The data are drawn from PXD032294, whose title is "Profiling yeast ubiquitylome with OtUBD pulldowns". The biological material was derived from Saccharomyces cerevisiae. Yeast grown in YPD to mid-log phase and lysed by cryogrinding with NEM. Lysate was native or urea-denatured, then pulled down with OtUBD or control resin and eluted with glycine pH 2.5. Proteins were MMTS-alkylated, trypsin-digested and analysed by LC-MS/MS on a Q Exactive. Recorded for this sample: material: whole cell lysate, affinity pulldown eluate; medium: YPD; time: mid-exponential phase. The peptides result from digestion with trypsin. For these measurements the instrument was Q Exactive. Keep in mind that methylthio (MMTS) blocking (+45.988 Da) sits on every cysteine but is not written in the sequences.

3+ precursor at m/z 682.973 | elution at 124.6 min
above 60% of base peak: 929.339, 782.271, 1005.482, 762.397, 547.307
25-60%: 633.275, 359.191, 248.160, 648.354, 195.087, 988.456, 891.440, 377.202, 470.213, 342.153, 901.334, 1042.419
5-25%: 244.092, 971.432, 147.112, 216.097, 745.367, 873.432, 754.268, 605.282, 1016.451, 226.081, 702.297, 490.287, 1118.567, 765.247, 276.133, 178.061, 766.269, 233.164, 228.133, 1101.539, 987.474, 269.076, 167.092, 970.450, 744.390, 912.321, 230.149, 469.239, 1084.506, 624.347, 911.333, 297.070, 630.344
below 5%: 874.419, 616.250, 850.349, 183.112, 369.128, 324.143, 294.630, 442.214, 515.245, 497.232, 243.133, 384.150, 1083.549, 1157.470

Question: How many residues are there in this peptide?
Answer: Length: 17 residues.

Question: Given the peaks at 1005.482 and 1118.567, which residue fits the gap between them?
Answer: A difference of 113.085 is observed; it matches leucine or isoleucine (L/I), residue mass 113.084.

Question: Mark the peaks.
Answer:
y1+: 147.112
y2+: 248.160
y3+: 377.202
y4+: 490.287
y5+: 547.307
y6+: 648.354
y7+: 762.397
y8+: 891.440
y9+: 1005.482
y10+: 1118.567
b2+: 195.087
b3+: 342.153
b4+: 470.213
b5+: 633.275
b6+: 782.271
b7+: 929.339
b8+: 1042.419
y2-H2O+: 230.149
y3-H2O+: 359.191
y6-H2O+: 630.344
y7-H2O+: 744.390
y7-NH3+: 745.367
y8-H2O+: 873.432
y8-NH3+: 874.419
y9-H2O+: 987.474
y9-NH3+: 988.456
y10-NH3+: 1101.539
b3-H2O+: 324.143
b5-NH3+: 616.250
b6-NH3+: 765.247
b7-H2O+: 911.333
b7-NH3+: 912.321
a2+: 167.092
a5+: 605.282
internal NT: 216.097
internal NE-H2O: 226.081
internal LN: 228.133
internal IE: 243.133
internal NE: 244.092
internal CF-CO: 269.076
internal FQ: 276.133
internal CF: 297.070

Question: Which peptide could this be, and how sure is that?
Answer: GHFQYCFLNENTGIETK
Match confidence: near certain, 99%

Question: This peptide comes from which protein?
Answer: Endosomal protein P24B (EMP24, P32803), residues 94 to 110.

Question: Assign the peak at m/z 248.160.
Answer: For m/z 248.160, the assignment is y2+: the last 2 residues (TK), charge 1+.